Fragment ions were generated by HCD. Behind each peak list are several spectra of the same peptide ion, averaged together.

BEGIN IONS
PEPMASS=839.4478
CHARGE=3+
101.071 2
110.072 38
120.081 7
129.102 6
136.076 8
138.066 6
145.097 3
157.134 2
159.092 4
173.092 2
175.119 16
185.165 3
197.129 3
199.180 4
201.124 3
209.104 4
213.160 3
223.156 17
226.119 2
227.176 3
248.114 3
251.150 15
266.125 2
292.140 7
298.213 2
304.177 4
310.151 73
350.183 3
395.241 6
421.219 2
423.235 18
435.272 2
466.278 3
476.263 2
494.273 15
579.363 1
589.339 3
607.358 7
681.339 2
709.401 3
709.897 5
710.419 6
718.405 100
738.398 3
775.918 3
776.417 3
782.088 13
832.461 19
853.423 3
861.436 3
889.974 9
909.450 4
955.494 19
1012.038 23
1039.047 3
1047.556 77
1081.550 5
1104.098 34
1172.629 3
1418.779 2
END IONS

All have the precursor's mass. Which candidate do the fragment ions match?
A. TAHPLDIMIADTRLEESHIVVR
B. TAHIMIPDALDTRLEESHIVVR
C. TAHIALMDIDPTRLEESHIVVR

C
The number of matched b and y ions is 6 for A, 8 for B and 17 for C.

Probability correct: 0.99
Marked peaks: immonium H at 110.07, a2 at 145.10, b2 at 173.09, y1 at 175.12, int IV-CO at 185.17, int AH at 209.10, int IV at 213.16, int HI-CO at 223.16, int HI at 251.15, b3-H2O at 292.14, int IAL at 298.21, b3 at 310.15, a4 at 395.24, b4 at 423.24, int HIAL at 435.27, a5 at 466.28, b5-H2O at 476.26, b5 at 494.27, a6 at 579.36, b6 at 607.36, y12-H2O^2+ at 709.40, y12-NH3^2+ at 709.90, y12^2+ at 718.41, b7 at 738.40, y13^2+ at 775.92, y13^2+ M+1 at 776.42, y20^3+ at 782.09, y14^2+ at 832.46, b8 at 853.42, y15^2+ at 889.97, y16^2+ at 955.49, y17^2+ at 1012.04, y18-NH3^2+ at 1039.05, y18^2+ at 1047.56, y19^2+ at 1104.10, y20^2+ at 1172.63, y12-NH3 at 1418.78